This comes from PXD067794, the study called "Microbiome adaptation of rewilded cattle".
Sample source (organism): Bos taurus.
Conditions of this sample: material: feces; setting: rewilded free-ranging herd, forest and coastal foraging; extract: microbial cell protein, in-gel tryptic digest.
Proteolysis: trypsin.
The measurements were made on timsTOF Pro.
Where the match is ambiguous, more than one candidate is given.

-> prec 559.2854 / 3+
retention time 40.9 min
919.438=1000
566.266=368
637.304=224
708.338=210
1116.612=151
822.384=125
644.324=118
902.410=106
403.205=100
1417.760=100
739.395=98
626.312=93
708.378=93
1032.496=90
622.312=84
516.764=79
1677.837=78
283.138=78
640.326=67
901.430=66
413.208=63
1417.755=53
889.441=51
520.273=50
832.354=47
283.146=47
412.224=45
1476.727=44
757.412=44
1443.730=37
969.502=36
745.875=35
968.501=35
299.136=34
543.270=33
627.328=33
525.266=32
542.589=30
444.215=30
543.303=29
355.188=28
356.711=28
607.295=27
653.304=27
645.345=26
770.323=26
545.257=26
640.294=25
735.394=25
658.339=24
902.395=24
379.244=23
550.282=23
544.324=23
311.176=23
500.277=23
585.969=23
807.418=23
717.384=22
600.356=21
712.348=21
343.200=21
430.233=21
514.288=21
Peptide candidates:
#1 VDLSQTLPNAAYNNR, probability 99%
Mods: none; Formula: C71H114N22O25; Calculated mass: 1674.8325 Da; Matched intensity: 62%; Backbone bonds with an ion: 8 of 14; Protein match: Olfactomedin 4 (OLFM4, F1MVJ8); Location: 388-402; Organism: Bos taurus; Measured neutral mass: 1674.834 Da; Order taken from the database: V1-Q5, N13-R15
Annotation: y3 = 403.21, y4 = 566.27, y5 = 637.30, y6 = 708.34, y7 = 822.38, y8 = 919.44, y9^2 = 516.76, b5 = 543.27, b6 = 644.32, b7 = 757.41, b9 = 968.50, y8-NH3 = 902.41, y11-H2O^2 = 622.31, y13-H2O = 1443.73, b5-H2O = 525.27, b6-H2O = 626.31, b7-H2O = 739.40, internal PNA = 283.14, internal QTL = 343.20, b9 M+1 = 969.50